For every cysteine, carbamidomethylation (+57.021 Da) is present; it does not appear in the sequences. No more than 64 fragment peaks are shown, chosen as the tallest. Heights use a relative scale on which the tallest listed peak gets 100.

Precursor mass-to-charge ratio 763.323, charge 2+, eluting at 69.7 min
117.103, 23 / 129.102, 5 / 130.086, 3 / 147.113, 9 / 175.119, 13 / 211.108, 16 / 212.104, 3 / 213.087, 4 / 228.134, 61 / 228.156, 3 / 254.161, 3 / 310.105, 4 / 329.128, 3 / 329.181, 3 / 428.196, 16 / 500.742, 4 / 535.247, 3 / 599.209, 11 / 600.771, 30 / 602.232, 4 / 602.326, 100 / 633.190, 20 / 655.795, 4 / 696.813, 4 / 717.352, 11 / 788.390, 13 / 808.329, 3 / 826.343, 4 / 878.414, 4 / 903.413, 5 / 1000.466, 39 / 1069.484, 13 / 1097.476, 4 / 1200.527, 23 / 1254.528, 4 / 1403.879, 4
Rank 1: VQMS(+79.97)PDADPSSGVR
Match confidence: 0.99
Modified residues: phosphorylation on S4
Matched intensity: 75%
Backbone bonds with an ion: 7 of 13
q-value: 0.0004
From protein: K Homology domain-containing protein (fubl-1, Q17936)
Precursor neutral mass: 1524.631 Da
Stretches of unproven order: V1-Q2, M3-S4, P9-V13
Labelled peaks:
- y1, 175.119
- y6, 602.326
- y7, 717.352
- y8, 788.390
- y9, 903.413
- y10, 1000.466
- y10(2+), 500.742
- b2, 228.134
- y11-98, 1069.484
- y11-98(2+), 535.247
- y12-98, 1200.527
- y12-98(2+), 600.771
- b2-17, 211.108
- b4-98, 428.196
- b8-98, 826.343
- internal PD, 213.087

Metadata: Sample: Caenorhabditis elegans. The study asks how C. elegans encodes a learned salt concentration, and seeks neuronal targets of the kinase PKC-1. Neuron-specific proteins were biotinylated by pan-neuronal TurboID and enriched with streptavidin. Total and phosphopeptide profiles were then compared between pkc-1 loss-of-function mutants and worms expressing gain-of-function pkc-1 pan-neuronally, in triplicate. Digestion protease: trypsin. Spectra from Q Exactive HF, fragmentation method HCD.